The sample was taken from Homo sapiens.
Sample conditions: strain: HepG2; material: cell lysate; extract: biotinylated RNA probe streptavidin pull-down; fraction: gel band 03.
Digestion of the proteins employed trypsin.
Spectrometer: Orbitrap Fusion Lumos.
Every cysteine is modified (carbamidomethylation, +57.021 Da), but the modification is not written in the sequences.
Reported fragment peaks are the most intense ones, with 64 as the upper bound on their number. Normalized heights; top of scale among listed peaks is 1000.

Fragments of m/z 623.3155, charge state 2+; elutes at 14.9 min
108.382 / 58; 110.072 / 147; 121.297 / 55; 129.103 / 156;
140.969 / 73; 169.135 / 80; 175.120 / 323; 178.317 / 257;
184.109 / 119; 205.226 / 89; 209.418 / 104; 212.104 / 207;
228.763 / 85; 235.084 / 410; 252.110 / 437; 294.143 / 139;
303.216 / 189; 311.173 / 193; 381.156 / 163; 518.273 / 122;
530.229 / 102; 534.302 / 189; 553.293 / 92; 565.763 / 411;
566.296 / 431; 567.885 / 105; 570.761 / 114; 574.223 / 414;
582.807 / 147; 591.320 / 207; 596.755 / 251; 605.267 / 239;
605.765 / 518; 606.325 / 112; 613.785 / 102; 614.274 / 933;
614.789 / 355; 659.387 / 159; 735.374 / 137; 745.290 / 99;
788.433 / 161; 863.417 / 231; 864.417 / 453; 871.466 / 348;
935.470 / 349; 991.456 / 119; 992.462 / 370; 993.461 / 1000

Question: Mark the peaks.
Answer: y1 (175.120), y2 (303.216), y5 (659.387), y6 (788.433), y7 (935.470), y9 2+ (566.296), b2 (212.104), b3 (311.173), y7-CH4SO (871.466), y9-CH4SO 2+ (534.302), b3-NH3 (294.143), a2 (184.109), p-CH4SO 2+ (591.320)

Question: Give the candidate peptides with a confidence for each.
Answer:
* NPVM[Oxidation]ELNEKR, probability 0.99